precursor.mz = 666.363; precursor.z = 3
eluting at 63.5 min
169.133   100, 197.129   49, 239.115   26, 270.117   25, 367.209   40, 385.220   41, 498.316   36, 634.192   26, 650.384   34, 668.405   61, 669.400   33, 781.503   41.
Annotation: {"385.220": "y3 +HTK", "668.405": "y6 +GII", "781.503": "y7 +I", "367.209": "y3-H2O"}
Top hit: IPVYDGDKDNVIGIIHTK [60%]
Observed mass: 1996.067 Da

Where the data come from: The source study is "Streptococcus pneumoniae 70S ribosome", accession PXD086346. Sampled organism(s): Streptococcus pneumoniae TIGR4. Enzyme used for proteolysis: trypsin. What were the spectra measured on? Q Exactive HF.